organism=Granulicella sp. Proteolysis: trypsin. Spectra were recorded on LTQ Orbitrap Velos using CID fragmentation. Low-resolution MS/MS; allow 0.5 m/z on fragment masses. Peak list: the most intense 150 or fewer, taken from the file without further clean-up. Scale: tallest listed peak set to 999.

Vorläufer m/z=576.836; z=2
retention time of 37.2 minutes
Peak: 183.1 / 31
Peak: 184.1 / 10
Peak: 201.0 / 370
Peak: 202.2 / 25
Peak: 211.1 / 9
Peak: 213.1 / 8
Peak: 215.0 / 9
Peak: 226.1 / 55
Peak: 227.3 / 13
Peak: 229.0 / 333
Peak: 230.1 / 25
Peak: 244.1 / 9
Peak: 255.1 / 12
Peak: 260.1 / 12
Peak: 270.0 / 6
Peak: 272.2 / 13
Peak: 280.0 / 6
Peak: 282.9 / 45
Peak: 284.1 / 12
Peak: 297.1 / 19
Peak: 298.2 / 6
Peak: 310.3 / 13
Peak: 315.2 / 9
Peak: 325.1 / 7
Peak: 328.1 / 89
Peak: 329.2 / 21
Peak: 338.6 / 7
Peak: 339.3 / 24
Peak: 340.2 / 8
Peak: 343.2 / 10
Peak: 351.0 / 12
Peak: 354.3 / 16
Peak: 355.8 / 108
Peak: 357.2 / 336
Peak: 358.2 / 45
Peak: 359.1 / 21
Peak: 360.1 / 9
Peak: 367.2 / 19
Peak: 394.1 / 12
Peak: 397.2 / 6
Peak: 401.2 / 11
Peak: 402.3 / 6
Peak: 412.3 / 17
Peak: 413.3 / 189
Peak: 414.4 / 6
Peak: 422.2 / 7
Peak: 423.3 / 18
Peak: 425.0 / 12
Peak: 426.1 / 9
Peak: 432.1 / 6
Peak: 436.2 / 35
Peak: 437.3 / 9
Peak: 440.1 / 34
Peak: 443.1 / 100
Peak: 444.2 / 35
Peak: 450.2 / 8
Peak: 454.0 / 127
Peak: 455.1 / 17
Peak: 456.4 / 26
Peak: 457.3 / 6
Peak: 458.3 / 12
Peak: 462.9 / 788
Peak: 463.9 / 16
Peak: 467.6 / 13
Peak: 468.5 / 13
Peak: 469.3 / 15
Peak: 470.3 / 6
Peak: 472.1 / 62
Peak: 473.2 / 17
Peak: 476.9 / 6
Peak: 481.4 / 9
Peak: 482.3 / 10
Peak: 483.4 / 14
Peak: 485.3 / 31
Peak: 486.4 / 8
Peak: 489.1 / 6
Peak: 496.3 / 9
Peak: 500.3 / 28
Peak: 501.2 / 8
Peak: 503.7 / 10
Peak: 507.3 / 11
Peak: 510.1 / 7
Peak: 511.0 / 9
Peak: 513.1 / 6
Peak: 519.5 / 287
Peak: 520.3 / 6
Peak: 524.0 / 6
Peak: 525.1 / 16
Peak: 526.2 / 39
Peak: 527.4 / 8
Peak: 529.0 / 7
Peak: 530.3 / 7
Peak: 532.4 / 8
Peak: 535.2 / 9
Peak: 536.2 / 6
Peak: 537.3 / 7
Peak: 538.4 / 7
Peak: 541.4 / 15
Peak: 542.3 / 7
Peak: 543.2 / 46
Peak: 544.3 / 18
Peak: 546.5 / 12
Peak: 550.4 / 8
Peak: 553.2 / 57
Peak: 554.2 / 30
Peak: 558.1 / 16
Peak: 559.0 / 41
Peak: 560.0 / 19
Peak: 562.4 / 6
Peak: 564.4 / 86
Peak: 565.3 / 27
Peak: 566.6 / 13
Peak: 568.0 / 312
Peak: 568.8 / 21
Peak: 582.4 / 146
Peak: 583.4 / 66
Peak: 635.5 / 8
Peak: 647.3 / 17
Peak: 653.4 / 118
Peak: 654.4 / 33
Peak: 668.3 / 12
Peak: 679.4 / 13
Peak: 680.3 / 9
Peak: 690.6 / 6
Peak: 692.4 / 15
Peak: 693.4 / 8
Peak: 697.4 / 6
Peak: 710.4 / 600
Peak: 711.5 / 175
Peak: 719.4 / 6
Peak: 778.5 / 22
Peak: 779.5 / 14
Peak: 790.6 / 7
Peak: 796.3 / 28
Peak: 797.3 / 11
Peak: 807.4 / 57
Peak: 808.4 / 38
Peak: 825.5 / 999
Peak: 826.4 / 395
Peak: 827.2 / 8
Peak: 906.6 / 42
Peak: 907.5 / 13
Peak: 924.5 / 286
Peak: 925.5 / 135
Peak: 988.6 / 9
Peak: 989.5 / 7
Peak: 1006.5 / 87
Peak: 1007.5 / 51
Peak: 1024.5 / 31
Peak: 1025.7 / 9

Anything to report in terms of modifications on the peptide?
No, none to report.

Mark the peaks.
y3 +PLK 357.2
y4 +K 485.3
y5 +P 582.4
y6 +A 653.4
y7 +G 710.4
y7 2+ 355.8
y8 +D 825.5
y8 2+ 413.3
y9 +V 924.5
y9 2+ 462.9
y10 2+ +L 519.5
b2 +DL 229.0
b3 +V 328.1
b4 +D 443.1
b5 +G 500.3
b8 +APK 796.3
b10 +PL 1006.5
y3-H2O 339.3
y5-H2O 564.4
y8-H2O 807.4
y9-H2O 906.6
y9-H2O 2+ 454.0
b6-H2O 553.2
b8-H2O 778.5
a2 201.0
a6 543.2
parent-H2O 2+ 568.0
y3 isotope 358.2
b4 isotope 444.2
y4 isotope 486.4
b5 isotope 501.2
y5 isotope 583.4
y6 isotope 654.4
y7 isotope 711.5
b8-H2O isotope 779.5
b8 isotope 797.3
y8 isotope 826.4
y9-H2O isotope 907.5
y9 isotope 925.5
b10 isotope 1007.5

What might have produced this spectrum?
#1 DLVDGAPKPLK, 0.99

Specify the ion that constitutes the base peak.
The peak at m/z 825.5 is y8: the last 8 residues (DGAPKPLK), charge 1+.

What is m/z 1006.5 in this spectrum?
m/z 1006.5: b10, the first 10 residues (DLVDGAPKPL), charge 1+.